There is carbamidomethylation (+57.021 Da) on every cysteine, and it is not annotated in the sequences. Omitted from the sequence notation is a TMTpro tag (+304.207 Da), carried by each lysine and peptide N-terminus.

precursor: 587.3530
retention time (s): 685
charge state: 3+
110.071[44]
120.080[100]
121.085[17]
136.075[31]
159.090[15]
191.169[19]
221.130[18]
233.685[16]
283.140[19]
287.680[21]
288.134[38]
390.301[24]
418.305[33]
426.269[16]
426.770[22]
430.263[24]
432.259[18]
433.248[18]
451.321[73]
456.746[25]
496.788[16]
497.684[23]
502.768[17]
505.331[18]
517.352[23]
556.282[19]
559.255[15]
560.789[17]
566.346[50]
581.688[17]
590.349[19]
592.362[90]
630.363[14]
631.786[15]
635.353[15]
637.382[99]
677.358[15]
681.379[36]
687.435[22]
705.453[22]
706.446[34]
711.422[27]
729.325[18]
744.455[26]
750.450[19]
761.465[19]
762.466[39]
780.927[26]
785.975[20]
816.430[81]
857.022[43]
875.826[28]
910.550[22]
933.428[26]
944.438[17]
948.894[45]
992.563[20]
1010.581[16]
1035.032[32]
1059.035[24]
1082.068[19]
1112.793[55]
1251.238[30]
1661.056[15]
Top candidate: ISSIGFTLADK (99%)
Elemental formula: C68[13C]14H136N14[15N]4O23
Explained intensity: 37%
Cleavages seen: 10 of 10
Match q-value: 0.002
Taxon: Homo sapiens
Order taken from the database: none
Peak labels:
immonium F: 120.080
a1: 390.301
b1: 418.305
y5++: 426.269
internal FTLA: 433.248
y1: 451.321
b2: 505.331
y2: 566.346
parent-NH3+++: 581.688
b3: 592.362
y3: 637.382
b4-H2O: 687.435
b4: 705.453
b5-H2O: 744.455
b5: 762.466
b7-H2O: 992.563
b7: 1010.581

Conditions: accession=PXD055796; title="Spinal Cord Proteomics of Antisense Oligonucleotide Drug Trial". The sample was prepared from Homo sapiens. The sample: run type: fraction series; material: spinal cord tissue; extract: high-pH reversed-phase peptide fraction; fraction: 25. enzyme=trypsin. MS2 spectra: HCD, acquired on Orbitrap Astral.